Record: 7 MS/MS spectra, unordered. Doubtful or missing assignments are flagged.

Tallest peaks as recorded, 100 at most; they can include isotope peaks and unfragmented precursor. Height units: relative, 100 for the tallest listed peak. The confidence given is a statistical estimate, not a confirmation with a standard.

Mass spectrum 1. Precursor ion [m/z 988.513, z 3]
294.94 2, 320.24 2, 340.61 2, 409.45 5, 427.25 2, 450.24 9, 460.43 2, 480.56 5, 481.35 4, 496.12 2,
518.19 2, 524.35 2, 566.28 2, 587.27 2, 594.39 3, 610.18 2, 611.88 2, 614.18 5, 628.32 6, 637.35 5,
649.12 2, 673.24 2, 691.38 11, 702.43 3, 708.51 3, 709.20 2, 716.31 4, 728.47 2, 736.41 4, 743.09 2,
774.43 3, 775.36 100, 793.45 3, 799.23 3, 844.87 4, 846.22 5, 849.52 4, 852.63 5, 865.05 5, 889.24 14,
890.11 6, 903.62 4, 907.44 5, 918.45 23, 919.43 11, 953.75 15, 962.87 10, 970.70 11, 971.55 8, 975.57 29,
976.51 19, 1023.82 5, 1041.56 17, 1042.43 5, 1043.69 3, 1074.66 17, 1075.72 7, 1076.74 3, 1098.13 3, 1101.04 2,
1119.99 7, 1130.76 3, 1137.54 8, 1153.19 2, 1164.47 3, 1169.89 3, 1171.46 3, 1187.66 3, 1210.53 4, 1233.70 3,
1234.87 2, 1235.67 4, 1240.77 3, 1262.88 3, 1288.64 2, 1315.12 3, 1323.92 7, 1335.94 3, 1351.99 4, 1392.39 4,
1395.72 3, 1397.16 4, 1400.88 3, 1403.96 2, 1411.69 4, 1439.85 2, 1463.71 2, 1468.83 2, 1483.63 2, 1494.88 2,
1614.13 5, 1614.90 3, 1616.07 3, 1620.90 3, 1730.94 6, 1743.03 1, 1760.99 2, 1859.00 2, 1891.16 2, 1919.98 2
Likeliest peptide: LILSGELDSLPEQAFYLVGNIDE[Carbamidomethyl]ATAK
Conf.: 20%
Also possible: LILSGELDSLPEQAFYLVGNID[Carbamidomethyl]EATAK (prob. 15%)
Localization is not certain.
What each peak is (top candidate):
  975.57 y9+
  918.45 y8+
  976.51 y9+ isotope
  1074.66 y10+
  1041.56 b10+
  953.75 y17-NH3++
  889.24 b16++
  919.43 y8+ isotope
  691.38 y6+
  1137.54 b21++
  1075.72 y10+ isotope
  1042.43 b10+ isotope
  1395.72 b13+
  1187.66 y11+
  708.51 b7-H2O+
  1240.77 y22++
  594.39 y11++

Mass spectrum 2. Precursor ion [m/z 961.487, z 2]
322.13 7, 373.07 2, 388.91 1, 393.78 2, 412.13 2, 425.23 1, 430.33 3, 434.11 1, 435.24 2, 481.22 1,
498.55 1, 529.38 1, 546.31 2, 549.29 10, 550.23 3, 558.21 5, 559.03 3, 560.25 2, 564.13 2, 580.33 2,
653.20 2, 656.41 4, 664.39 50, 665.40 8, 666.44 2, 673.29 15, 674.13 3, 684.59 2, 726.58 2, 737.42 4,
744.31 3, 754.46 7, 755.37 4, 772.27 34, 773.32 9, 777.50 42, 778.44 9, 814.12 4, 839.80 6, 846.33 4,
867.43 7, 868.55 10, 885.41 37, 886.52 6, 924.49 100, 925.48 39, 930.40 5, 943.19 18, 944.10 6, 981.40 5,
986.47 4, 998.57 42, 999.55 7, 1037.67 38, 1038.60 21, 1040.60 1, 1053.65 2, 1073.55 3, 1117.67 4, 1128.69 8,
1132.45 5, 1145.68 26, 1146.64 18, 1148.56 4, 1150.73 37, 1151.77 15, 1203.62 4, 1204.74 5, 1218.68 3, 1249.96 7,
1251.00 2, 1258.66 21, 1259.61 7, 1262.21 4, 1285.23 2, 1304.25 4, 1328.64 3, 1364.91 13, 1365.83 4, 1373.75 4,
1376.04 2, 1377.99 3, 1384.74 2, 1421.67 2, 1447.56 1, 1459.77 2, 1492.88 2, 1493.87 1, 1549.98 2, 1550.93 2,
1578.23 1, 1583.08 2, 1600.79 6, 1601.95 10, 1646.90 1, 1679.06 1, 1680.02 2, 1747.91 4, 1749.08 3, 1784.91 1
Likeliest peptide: [Carbamidomethyl]-DAEGQDVLLFIDNIFR
Conf.: 40%
Also possible: D[Carbamidomethyl]AEGQDVLLFIDNIFR (prob. 25%)
Localization is not certain.
What each peak is (top candidate):
  924.49 y7+
  664.39 y5+
  998.57 b9+
  777.50 y6+
  925.48 y7+ isotope
  1037.67 y8+
  1150.73 y9+
  885.41 b8+
  772.27 b7+
  1145.68 b10+
  1258.66 b11+
  1038.60 y8+ isotope
  1146.64 b10+ isotope
  1151.77 y9+ isotope
  673.29 b6+
  1364.91 y11+
  868.55 b8-NH3+
  549.29 y4+
  778.44 y6+ isotope
  773.32 b7+ isotope
  1128.69 b10-NH3+
  665.40 y5+ isotope
  322.13 y2+
  754.46 b7-H2O+
  999.55 b9+ isotope
  1249.96 y10+
  867.43 b8-H2O+
  1259.61 b11+ isotope
  1600.79 b14+
  886.52 b8+ isotope
  981.40 b9-NH3+
  558.21 b5+
  1747.91 b15+
  1365.83 y11+ isotope
  656.41 b6-NH3+
  1373.75 b12+
  1117.67 a10+
  744.31 a7+
  674.13 b6+ isotope
  430.33 b4+
  1749.08 b15+ isotope
  550.23 y4+ isotope
  435.24 y3+
  1251.00 y10+ isotope
  1549.98 y13+
  412.13 b4-H2O+
  1550.93 y13+ isotope

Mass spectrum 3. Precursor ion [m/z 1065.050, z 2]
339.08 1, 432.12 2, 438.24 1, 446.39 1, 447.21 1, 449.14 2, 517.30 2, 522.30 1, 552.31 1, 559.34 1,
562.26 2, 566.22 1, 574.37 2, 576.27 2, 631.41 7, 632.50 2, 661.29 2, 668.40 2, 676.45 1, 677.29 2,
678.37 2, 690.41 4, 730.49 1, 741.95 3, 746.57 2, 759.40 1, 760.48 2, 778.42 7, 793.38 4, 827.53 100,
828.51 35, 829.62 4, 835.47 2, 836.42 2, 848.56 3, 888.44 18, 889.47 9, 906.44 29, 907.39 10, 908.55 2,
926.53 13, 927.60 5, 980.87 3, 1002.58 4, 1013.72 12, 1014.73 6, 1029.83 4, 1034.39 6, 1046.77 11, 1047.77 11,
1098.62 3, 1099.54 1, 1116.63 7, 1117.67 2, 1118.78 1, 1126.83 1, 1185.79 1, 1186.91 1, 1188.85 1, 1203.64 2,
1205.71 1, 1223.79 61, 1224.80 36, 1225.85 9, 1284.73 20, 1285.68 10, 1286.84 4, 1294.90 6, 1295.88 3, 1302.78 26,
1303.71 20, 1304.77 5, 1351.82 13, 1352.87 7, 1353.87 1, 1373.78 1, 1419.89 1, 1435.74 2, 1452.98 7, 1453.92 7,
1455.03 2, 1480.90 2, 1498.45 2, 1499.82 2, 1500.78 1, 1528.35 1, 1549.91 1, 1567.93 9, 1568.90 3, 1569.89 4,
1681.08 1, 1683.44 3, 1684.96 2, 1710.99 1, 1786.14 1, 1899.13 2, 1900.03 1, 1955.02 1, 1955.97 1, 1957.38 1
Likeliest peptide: GM[Dioxidation]EVIDTGAPLSVPVGGATLGR
Conf.: 85%
Also possible: none found
What each peak is:
  827.53 y9+
  1223.79 y13+
  1224.80 y13+ isotope
  828.51 y9+ isotope
  906.44 b9+
  1302.78 b13+
  1303.71 b13+ isotope
  1284.73 b13-H2O+
  888.44 b9-H2O+
  926.53 y10+
  1351.82 y15+
  1013.72 y11+
  1285.68 b13-H2O+ isotope
  907.39 b9+ isotope
  889.47 b9-H2O+ isotope
  1567.93 y17+
  778.42 b7+
  1352.87 y15+ isotope
  1116.63 b11+
  631.41 y7+
  1453.92 y16+ isotope
  1452.98 y16+
  1014.73 y11+ isotope
  1294.90 y14+
  927.60 y10+ isotope
  1568.90 y17+ isotope
  1295.88 y14+ isotope
  1098.62 b11-H2O+
  760.48 b7-H2O+
  574.37 y6+
  835.47 b8+
  1203.64 b12+
  1117.67 b11+ isotope
  632.50 y7+ isotope
  446.39 y4+
  730.49 y8+
  1955.02 b21+
  1955.97 b21+ isotope
  1099.54 b11-H2O+ isotope

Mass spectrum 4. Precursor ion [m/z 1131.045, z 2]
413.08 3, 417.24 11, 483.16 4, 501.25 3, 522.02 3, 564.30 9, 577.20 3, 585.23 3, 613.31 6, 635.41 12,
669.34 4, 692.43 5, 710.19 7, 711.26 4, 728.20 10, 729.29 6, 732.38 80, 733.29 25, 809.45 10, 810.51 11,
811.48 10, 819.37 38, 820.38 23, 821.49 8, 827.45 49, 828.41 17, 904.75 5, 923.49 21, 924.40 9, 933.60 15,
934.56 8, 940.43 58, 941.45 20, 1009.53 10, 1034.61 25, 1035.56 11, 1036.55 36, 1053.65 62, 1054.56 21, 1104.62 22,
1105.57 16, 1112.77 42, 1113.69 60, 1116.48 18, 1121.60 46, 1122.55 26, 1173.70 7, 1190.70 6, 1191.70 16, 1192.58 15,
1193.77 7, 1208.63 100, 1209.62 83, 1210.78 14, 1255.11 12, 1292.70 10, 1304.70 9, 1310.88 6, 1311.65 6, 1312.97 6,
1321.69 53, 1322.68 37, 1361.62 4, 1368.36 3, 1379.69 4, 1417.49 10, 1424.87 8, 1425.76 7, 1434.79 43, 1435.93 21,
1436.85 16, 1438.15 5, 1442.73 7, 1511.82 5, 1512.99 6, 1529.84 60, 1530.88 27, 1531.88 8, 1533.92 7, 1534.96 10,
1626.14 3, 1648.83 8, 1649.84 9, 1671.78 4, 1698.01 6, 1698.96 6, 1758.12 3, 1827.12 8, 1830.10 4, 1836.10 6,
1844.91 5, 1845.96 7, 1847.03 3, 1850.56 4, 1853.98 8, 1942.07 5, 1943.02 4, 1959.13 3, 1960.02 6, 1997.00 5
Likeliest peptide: [Carbamidomethyl]-TSYGFDVLLSSTNSPAFNAGR
Conf.: 30%
Also possible: TSYGFD[Carbamidomethyl]VLLSSTNSPAFNAGR (prob. 5%)
Localization is not certain.
What each peak is (top candidate):
  1208.63 y12+
  1209.62 y12+ isotope
  732.38 y7+
  1053.65 b9+
  1529.84 b14+
  940.43 b8+
  1321.69 y13+
  827.45 b7+
  1121.60 y11+
  1434.79 y14+
  819.37 y8+
  1322.68 y13+ isotope
  1530.88 b14+ isotope
  1122.55 y11+ isotope
  1034.61 y10+
  733.29 y7+ isotope
  820.38 y8+ isotope
  1104.62 y11-NH3+
  923.49 b8-NH3+
  1054.56 b9+ isotope
  1435.93 y14+ isotope
  941.45 b8+ isotope
  828.41 b7+ isotope
  1105.57 y11-NH3+ isotope
  1191.70 y12-NH3+
  1192.58 y12-NH3+ isotope
  933.60 y9+
  635.41 y6+
  417.24 y4+
  728.20 b6+
  809.45 b7-H2O+
  1304.70 y13-NH3+
  564.30 y5+
  924.40 b8-NH3+ isotope
  1649.84 y16+ isotope
  934.56 y9+ isotope
  1648.83 y16+
  1845.96 b17+ isotope
  1533.92 y15+
  1442.73 b13+
  1698.96 b16+ isotope
  613.31 b5+
  1512.99 b14-H2O+ isotope
  1698.01 b16+
  1190.70 y12-H2O+
  729.29 b6+ isotope
  1511.82 b14-H2O+
  1844.91 b17+
  1942.07 b18-NH3+
  1943.02 b18-NH3+ isotope
  585.23 a5+

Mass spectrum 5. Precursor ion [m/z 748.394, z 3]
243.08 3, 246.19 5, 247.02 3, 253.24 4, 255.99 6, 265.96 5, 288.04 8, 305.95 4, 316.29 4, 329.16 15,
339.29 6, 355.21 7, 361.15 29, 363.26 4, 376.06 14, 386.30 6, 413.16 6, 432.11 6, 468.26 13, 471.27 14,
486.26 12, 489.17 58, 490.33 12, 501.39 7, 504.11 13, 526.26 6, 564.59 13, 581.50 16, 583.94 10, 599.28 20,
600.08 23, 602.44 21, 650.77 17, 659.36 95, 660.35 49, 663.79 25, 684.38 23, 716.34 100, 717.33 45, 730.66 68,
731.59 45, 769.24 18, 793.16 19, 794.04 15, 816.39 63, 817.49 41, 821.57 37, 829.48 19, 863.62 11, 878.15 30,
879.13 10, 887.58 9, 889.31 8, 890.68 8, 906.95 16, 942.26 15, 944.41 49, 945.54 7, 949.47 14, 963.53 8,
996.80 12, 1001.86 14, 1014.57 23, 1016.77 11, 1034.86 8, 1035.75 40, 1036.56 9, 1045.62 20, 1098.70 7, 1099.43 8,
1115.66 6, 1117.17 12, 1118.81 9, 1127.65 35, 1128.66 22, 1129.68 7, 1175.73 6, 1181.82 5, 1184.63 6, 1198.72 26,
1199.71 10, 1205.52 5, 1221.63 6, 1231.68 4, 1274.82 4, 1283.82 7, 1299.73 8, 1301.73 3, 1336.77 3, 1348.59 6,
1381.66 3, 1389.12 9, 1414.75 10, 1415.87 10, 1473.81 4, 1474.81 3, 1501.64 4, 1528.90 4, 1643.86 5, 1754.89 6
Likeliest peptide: IPSAVGYQPTLATDLGGLQE[Carbamidomethyl]R
Conf.: 75%
Also possible: none found
What each peak is:
  716.34 y6+
  659.36 y5+
  816.39 b8+
  489.17 y3+
  660.35 y5+ isotope
  944.41 y8+
  717.33 y6+ isotope
  817.49 b8+ isotope
  821.57 b17++
  1127.65 b11+
  878.15 b18++
  361.15 y2+
  1198.72 b12+
  600.08 b12++
  1014.57 b10+
  1128.66 b11+ isotope
  602.44 y4+
  1045.62 y9+
  829.48 y7+
  793.16 b16++
  650.77 b13++
  942.26 b19++
  471.27 y3-H2O+
  564.59 b11++
  468.26 b5+
  490.33 y3+ isotope
  1415.87 b14+ isotope
  1414.75 b14+
  1199.71 b12+ isotope
  1299.73 b13+
  945.54 y8+ isotope
  1754.89 b18+

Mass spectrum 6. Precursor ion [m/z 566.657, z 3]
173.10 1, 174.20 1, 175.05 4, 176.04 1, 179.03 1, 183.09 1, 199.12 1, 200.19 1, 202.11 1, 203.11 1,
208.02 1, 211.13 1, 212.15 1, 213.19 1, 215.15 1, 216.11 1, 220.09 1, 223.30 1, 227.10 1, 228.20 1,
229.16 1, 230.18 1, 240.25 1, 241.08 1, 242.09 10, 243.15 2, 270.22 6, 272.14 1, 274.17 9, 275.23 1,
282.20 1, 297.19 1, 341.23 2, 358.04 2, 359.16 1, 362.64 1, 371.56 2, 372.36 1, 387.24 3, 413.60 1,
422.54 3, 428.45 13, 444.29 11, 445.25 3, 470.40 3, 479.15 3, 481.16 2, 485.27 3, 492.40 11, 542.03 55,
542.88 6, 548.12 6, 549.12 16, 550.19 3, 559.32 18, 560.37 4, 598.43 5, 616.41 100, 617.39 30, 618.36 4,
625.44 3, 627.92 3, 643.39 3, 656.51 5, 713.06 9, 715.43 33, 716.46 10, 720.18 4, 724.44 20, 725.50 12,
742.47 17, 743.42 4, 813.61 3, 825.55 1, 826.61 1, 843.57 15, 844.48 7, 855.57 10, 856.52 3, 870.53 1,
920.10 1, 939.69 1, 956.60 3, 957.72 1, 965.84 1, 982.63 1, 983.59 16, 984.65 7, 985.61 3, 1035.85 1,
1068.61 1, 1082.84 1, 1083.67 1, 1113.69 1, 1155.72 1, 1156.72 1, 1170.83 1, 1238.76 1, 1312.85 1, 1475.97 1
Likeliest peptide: [Carbamidomethyl]-IVNTGTVLQVGDGIVR
Conf.: 60%
Also possible: none found
What each peak is:
  616.41 y6+
  542.03 b10++
  715.43 y7+
  617.39 y6+ isotope
  724.44 b7-H2O+
  559.32 y5+
  742.47 b7+
  983.59 b9+
  843.57 y8+
  428.45 b8++
  725.50 b7-H2O+ isotope
  492.40 b9++
  444.29 y4+
  242.09 a2+
  716.46 y7+ isotope
  855.57 b8+
  713.06 b14++
  274.17 y2+
  844.48 y8+ isotope
  984.65 b9+ isotope
  270.22 b2+
  656.51 b13++
  175.05 y1+
  743.42 b7+ isotope
  560.37 y5+ isotope
  856.52 b8+ isotope
  625.44 b6-H2O+
  387.24 y3+
  643.39 b6+
  627.92 b12++
  422.54 y8++
  445.25 y4+ isotope
  956.60 y9+
  485.27 b4+
  957.72 y9+ isotope

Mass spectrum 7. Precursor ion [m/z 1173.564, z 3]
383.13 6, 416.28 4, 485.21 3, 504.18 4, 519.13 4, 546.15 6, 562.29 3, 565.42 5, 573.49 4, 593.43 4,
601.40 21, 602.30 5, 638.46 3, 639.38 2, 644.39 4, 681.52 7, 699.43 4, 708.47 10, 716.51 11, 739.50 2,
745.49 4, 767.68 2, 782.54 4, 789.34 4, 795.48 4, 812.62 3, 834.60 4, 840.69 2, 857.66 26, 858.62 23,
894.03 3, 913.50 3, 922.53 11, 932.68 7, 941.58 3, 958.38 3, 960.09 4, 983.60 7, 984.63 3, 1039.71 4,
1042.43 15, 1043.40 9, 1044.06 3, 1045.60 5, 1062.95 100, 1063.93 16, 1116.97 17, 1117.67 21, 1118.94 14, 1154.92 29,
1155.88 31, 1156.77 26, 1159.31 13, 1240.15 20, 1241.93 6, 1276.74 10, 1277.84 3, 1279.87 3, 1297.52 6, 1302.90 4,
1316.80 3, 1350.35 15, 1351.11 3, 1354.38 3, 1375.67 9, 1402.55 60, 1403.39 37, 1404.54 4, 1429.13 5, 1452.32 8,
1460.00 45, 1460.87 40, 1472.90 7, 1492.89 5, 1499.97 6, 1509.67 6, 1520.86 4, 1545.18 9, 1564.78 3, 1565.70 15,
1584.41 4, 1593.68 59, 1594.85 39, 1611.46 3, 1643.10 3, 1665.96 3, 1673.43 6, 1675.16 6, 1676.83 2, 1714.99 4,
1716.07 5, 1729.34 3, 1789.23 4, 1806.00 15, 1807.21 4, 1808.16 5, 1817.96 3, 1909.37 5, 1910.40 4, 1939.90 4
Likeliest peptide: GIYPAVDPLDSTSTM[Oxidation]LQPQIVGEEH[Carbamidomethyl]YETAQR
Conf.: 15%
Also possible: GIYPAVDPLDSTSTM[Oxidation]LQPQIVGEE[Carbamidomethyl]HYETAQR (prob. 10%); GIYPAVDPLDSTSTM[Oxidation]LQPQIVGE[Carbamidomethyl]EHYETAQR (prob. 5%); GIYPAVDPLDSTSTM[Oxidation]LQPQIVGEEHYE[Carbamidomethyl]TAQR (prob. 5%)
Localization is not certain.
What each peak is (top candidate):
  1062.95 y28+++
  1402.55 y24++
  1593.68 y28++
  1460.00 y25++
  1154.92 y30+++
  857.66 y14++
  601.40 b6+
  1116.97 y29+++
  1806.00 b17+
  716.51 b7+
  1276.74 y10+
  1375.67 y11+
  1545.18 y27++
  1675.16 y29++
  602.30 b6+ isotope
  795.48 b8-H2O+
  1277.84 y10+ isotope
  1564.78 b15+
  1316.80 b13+
  1279.87 b24++

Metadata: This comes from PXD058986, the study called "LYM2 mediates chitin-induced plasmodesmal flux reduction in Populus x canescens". The sample was sourced from Populus tremula x Populus alba. Leaf extract chitin magnetic-bead pull-down, SDS-PAGE, excised gel region in-gel trypsin digest, C18 stage tip; nanoLC on Acclaim PepMap RSLC, Orbitrap Velos Pro, data-dependent top15 CID in ion trap (MaxQuant peak lists). Peptides were produced with trypsin as the protease. The instrument used was LTQ Orbitrap Velos. Fragments were measured at unit resolution, so match them within 0.5 m/z.